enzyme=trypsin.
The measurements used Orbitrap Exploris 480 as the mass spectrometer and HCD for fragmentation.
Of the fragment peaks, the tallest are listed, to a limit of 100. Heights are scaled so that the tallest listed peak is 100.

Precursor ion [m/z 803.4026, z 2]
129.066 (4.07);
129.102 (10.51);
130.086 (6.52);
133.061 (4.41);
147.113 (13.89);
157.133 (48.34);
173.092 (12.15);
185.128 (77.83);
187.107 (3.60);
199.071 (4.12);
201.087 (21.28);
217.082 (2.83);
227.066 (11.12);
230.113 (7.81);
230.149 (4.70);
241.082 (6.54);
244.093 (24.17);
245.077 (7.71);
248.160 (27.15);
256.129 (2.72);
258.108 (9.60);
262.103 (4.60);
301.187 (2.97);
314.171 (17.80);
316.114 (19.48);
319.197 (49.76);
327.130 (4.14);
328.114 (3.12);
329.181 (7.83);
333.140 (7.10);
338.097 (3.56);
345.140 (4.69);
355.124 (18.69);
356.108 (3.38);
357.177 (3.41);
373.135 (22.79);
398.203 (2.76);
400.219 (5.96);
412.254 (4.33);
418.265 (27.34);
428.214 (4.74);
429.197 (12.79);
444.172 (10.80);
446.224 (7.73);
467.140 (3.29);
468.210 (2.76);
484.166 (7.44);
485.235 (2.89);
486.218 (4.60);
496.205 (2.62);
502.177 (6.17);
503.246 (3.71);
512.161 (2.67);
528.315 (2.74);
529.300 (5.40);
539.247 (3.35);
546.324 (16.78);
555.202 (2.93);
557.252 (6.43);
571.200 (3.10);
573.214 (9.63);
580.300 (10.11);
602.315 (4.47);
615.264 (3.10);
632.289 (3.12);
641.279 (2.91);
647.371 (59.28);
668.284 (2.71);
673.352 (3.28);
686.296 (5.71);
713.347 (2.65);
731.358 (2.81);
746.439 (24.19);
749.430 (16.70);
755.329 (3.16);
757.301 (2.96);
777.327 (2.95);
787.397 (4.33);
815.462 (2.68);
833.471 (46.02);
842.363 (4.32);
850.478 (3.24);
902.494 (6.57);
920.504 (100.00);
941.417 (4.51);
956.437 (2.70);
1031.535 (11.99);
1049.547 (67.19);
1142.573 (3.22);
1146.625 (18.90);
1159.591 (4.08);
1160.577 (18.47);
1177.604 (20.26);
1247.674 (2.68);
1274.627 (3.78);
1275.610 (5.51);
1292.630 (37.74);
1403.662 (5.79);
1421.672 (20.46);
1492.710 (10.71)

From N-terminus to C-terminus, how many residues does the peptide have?
15 residues long.

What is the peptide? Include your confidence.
{"IAEDQESSVTQVATK": "secure, 99%"}

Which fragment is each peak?
  129.102 y1-18
  130.086 y1-17
  147.113 y1
  157.133 a2
  173.092 internal-AT
  185.128 b2
  187.107 internal-SV
  199.071 internal-ES-18
  201.087 internal-AE
  217.082 internal-ES
  227.066 internal-ED-18
  230.113 internal-TQ
  230.149 y2-18
  244.093 internal-DQ
  245.077 internal-ED
  248.160 y2
  258.108 internal-QE
  301.187 y3-18
  314.171 b3
  316.114 internal-AED
  319.197 y3
  327.130 internal-QES-18
  329.181 internal-VTQ
  345.140 internal-QES
  355.124 internal-EDQ-18
  373.135 internal-EDQ
  400.219 internal-TQVA
  418.265 y4
  429.197 b4
  444.172 internal-AEDQ
  502.177 internal-EDQE
  528.315 y5-18
  529.300 y5-17
  539.247 b5-18
  546.324 y5
  557.252 b5
  580.300 y11-18^2
  647.371 y6
  668.284 b6-18
  686.296 b6
  746.439 y7
  815.462 y8-18
  833.471 y8
  902.494 y9-18
  920.504 y9
  941.417 b9-18
  1031.535 y10-18
  1049.547 y10
  1159.591 y11-18
  1160.577 y11-17
  1177.604 y11
  1274.627 y12-18
  1275.610 y12-17
  1292.630 y12
  1403.662 y13-18
  1421.672 y13
  1492.710 y14